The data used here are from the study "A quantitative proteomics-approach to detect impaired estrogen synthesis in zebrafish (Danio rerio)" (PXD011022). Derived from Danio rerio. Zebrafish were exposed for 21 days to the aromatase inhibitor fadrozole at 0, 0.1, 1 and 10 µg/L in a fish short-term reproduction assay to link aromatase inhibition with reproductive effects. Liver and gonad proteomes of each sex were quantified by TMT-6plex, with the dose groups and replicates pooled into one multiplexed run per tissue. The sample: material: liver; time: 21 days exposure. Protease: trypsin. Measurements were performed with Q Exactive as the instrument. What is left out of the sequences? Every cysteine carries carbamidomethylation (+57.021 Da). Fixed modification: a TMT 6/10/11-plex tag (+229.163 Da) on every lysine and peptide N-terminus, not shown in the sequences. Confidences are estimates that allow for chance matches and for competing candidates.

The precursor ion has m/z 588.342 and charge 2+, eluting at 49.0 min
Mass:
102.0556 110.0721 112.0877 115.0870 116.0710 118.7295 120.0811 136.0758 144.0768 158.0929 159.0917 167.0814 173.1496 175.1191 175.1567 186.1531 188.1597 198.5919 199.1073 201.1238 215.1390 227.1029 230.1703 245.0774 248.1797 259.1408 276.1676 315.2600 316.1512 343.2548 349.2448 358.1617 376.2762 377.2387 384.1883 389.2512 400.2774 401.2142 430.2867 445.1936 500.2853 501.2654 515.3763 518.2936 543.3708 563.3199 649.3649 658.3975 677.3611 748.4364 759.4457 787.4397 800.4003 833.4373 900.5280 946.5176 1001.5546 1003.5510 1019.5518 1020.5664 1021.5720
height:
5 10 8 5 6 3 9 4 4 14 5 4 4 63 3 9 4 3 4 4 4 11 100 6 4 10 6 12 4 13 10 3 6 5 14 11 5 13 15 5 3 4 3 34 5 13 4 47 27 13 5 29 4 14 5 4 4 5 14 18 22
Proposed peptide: LSLDELTR (confidence 99%)
Intensity explained: 61% | Cleavages seen: 7 of 7 | Organism: Danio rerio | Precursor neutral mass: 1174.669 Da | Order not shown by the fragments: none
Peaks accounted for:
102.0556 imm E
112.0877 imm R-NH3
158.0929 y1-NH3
175.1191 y1
201.1238 internal-SL
215.1390 internal-LT
230.1703 intact tag
245.0774 internal-DE
259.1408 y2-NH3
276.1676 y2
315.2600 a1
316.1512 internal-SLD
343.2548 b1
358.1617 internal-LDE
389.2512 y3
430.2867 b2
445.1936 internal-SLDE
500.2853 y4-H2O
501.2654 y4-NH3
515.3763 a3
518.2936 y4
543.3708 b3
658.3975 b4
759.4457 a5
787.4397 b5
833.4373 y7
900.5280 b6